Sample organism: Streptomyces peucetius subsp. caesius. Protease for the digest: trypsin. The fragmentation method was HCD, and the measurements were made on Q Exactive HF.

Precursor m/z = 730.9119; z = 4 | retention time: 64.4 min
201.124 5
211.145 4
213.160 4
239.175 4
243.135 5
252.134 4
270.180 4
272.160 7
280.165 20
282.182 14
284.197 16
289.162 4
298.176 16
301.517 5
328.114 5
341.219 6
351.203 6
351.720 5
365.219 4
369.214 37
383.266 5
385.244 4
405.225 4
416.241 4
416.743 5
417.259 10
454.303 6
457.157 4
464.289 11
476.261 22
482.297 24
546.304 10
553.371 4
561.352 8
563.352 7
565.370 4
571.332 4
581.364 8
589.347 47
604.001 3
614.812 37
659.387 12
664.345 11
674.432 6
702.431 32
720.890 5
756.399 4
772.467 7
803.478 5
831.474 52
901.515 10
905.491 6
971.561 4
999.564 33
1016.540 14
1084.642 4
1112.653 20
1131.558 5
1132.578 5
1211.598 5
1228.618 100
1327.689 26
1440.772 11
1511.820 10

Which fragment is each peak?
289.162 -> y2+ +NR, 417.259 -> y3+ +K, 546.304 -> y4+ +E, 659.387 -> y5+ +L, 772.467 -> y6+ +L, 901.515 -> y7+ +E, 1016.540 -> y8+ +D, 1131.558 -> y9+ +D, 1228.618 -> y10+ +P, 614.812 -> y10++, 1327.689 -> y11+ +V, 664.345 -> y11++, 1440.772 -> y12+ +I, 720.890 -> y12++, 1511.820 -> y13+ +A, 756.399 -> y13++, 405.225 -> b4+, 476.261 -> b5+ +A, 589.347 -> b6+ +L, 702.431 -> b7+ +I, 351.720 -> b7++, 831.474 -> b8+ +E, 416.241 -> b8++, 999.564 -> b10+ +PA, 1112.653 -> b11+ +L, 1211.598 -> y10-NH3+, 571.332 -> b6-H2O+, 561.352 -> a6+, 674.432 -> a7+, 803.478 -> a8+, 201.124 -> int(TV), 211.145 -> int(PL), 213.160 -> int(IV), 243.135 -> int(IE), 272.160 -> int(TVA), 280.165 -> int(PTV-H2O), 282.182 -> int(PLA), 284.197 -> int(VAI), 298.176 -> int(PTV), 328.114 -> int(PDD), 369.214 -> int(PTVA), 383.266 -> int(VAIV), 385.244 -> int(TVAI), 457.157 -> int(PDDE), 482.297 -> int(PTVAI), 581.364 -> int(PTVAIV)

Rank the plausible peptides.
HGPLALIEPALPTVAIVPDDELLEKNR
How sure: 0.99
Other contenders: none

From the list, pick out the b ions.
b4, b5, b6, b7, b8, b10 and b11.

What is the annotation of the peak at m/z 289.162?
You are looking at y2+ at m/z 289.162, which corresponds to the last 2 residues (NR), charge 1+.

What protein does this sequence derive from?
Glutamine--fructose-6-phosphate aminotransferase [isomerizing] (glmS, A0ABY6I5J6), residues 505 to 531.

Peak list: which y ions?
y2, y3, y4, y5, y6, y7, y8, y9, y10, y11, y12 and y13.